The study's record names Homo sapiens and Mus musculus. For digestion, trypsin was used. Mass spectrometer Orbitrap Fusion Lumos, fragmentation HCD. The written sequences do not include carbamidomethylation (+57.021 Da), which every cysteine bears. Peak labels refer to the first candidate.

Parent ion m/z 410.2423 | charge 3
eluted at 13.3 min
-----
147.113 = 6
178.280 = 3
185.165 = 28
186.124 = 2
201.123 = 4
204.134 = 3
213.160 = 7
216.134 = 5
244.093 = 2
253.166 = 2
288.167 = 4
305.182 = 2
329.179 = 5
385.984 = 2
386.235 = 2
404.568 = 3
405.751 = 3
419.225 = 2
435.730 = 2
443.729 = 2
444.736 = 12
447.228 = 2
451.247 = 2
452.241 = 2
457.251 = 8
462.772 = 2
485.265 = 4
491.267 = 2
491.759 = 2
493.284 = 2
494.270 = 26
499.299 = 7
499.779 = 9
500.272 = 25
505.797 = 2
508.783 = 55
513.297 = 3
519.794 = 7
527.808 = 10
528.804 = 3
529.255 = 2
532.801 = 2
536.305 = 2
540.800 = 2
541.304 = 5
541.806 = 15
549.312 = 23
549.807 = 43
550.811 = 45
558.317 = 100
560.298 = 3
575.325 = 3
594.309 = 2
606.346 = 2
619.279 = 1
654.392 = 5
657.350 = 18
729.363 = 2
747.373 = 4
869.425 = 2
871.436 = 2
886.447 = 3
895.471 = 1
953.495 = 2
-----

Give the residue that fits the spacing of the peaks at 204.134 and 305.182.
Observed 101.048, residue mass 101.048, matched to threonine (T).

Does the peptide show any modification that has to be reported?
No reportable modification.

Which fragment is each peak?
mz,ion
147.113,y1 +K
204.134,y2 +G
305.182,y3 +T
419.225,y4 +N
575.325,y5 +R
288.167,y5++
747.373,y7 +GD
452.241,y8++ +R
508.783,y9++ +I
558.317,y10++ +V
213.160,b2 +IV
654.392,b6
405.751,b7++ +R
462.772,b8++ +N
513.297,b9++ +T
541.806,b10++ +G
186.124,y2-H2O
729.363,y7-H2O
886.447,y8-NH3
443.729,y8-NH3++
499.779,y9-H2O++
500.272,y9-NH3++
549.312,y10-H2O++
549.807,y10-NH3++
532.801,b10-H2O++
185.165,a2
404.568,precursor-NH3+++

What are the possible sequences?
IVIRGDRNTGK
Posterior probability: 99%

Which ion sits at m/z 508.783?
Assignment for m/z 508.783: y9++, i.e. the last 9 residues (IRGDRNTGK), charge 2+.